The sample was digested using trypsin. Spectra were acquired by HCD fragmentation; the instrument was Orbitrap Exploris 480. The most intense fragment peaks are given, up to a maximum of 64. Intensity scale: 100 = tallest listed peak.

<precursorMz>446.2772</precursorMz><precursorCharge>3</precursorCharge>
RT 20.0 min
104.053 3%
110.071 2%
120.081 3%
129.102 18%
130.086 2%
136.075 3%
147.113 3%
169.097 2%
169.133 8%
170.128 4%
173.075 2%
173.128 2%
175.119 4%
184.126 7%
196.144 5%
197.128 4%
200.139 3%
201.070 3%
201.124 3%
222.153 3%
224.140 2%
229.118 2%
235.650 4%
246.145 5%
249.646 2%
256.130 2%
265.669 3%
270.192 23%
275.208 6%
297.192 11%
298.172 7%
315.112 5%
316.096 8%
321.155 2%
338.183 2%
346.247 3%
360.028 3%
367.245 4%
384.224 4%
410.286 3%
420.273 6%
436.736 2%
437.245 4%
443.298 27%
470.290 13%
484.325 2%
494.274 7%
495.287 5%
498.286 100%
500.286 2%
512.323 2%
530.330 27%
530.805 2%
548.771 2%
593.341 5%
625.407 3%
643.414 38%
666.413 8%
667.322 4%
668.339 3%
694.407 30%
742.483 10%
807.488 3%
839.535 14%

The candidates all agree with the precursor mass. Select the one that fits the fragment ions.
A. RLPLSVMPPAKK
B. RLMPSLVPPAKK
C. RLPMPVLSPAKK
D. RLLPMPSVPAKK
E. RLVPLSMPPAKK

It is C, RLPMPVLSPAKK. Tally of matched b and y ions: 8 for A, 11 for B, 19 for C, 6 for D and 6 for E.

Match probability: 0.99
Peak assignments: Imm-M at 104.053, y1-18 at 129.102, y1-17 at 130.086, y1 at 147.113, internal-PA at 169.097, internal-PV-28 at 169.133, internal-LS-28 at 173.128, b3-18^2 at 175.119, b3^2 at 184.126, internal-PV at 197.128, internal-AK at 200.139, internal-LS at 201.124, y4^2 at 222.153, b4^2 at 249.646, internal-SPA at 256.130, y5^2 at 265.669, b2 at 270.192, y2 at 275.208, internal-PAK at 297.192, b5^2 at 298.172, y3 at 346.247, b3 at 367.245, internal-SPAK at 384.224, y8^2 at 420.273, y4 at 443.298, a4 at 470.290, b4 at 498.286, y5-18 at 512.323, y5 at 530.330, y6-18 at 625.407, y6 at 643.414, a6 at 666.413, b6 at 694.407, y7 at 742.483, b7 at 807.488, y8 at 839.535